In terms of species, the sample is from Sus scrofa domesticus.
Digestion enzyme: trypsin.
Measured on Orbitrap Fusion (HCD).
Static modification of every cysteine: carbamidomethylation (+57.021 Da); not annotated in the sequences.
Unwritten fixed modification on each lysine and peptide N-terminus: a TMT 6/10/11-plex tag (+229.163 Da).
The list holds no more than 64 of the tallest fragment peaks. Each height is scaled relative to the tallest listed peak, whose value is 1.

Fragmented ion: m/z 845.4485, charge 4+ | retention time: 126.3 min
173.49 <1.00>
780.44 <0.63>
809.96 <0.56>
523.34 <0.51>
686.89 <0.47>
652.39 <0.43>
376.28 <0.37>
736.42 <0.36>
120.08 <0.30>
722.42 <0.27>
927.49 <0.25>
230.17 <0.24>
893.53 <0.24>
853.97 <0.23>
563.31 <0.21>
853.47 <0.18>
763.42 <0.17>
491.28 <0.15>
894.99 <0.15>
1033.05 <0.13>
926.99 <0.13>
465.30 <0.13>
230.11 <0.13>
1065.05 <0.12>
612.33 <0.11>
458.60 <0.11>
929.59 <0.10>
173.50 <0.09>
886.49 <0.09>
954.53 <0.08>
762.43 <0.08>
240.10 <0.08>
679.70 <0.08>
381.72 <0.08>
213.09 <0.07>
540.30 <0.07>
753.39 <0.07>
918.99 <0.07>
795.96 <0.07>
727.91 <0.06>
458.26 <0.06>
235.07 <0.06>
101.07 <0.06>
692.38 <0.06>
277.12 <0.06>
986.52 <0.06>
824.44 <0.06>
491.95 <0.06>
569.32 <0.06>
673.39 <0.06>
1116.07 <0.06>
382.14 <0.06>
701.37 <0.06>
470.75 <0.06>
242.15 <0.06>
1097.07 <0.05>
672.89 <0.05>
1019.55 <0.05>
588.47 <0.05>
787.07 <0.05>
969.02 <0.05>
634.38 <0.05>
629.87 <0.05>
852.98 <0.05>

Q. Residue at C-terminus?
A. Lysine (K)

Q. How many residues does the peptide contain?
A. The peptide has 23 residues.

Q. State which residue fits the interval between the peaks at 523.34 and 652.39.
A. Delta = 129.05; match: glutamate (E) (residue mass 129.04).

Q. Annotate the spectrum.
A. 376.28 y1 +K | 523.34 y2 +F | 652.39 y3 +E | 780.44 y4 +Q | 893.53 y5 +I | 929.59 b4 | 465.30 b4^2 | 629.87 b8^2 | 686.89 b9^2 +N | 458.26 b9^3 | 736.42 b10^2 +V | 491.28 b10^3 | 809.96 b11^2 +F | 540.30 b11^3 | 853.47 b12^2 +S | 569.32 b12^3 | 926.99 b13^2 +M(ox) | 1065.05 b15^2 +FE | 634.38 y3-18 | 762.43 y4-18 | 763.42 y4-17 | 381.72 y4-18^2 | 727.91 b10-17^2 | 230.11 int(QT) | 235.07 int(SM(ox)) | 242.15 int(QI) | 277.12 int(FE) | 382.14 int(FSM(ox)) | 101.07 Q immonium | 120.08 F immonium | 230.17 intact tag | 853.97 b12^2+i | 927.49 b13^2+i

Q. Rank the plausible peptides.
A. KRADGANSNVFSM(ox)FEQTQIQEFK [99%]

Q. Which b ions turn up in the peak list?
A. b4, b8, b9, b10, b11, b12, b13 and b15.

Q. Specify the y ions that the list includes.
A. y1, y2, y3, y4 and y5.